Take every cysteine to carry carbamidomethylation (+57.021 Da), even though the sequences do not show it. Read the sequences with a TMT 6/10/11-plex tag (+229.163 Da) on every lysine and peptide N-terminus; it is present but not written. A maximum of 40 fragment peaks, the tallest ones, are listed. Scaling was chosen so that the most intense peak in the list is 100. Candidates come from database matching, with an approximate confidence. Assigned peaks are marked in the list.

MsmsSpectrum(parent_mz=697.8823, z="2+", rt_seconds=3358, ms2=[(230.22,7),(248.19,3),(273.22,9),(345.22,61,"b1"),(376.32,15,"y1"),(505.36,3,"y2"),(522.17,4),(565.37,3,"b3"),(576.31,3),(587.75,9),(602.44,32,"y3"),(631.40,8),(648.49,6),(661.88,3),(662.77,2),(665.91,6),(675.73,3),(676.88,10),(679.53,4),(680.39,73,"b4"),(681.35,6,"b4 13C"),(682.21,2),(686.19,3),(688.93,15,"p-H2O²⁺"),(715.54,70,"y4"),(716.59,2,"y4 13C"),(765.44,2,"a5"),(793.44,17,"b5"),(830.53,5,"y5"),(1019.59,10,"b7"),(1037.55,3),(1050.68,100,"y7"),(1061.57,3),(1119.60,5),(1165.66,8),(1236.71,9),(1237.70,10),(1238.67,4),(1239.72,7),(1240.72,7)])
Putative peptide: N(+0.98)GYDLPEK
Match confidence: 0.99
PTMs: deamidation on N1
Chemical formula: C57[13C]8H101N11[15N]2O20
Calculated mass: 1393.7495 Da
Precursor mass error: +0.4 ppm
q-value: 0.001
Order taken from the database: G2-Y3

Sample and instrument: The specimen is from Homo sapiens. Sample conditions: run type: fraction series; strain: Jurkat; material: cells; health: T-cell acute lymphoblastic leukemia cell line; time: 4 hours; tmt channels: vehicle (DMSO) x3, ALV1 1 µM, ALV2 1 µM; fraction: 10. Enzyme used for proteolysis: trypsin. Spectra were acquired by CID fragmentation; the instrument was Orbitrap Fusion Lumos. Expect fragment mass errors of up to 0.5 m/z.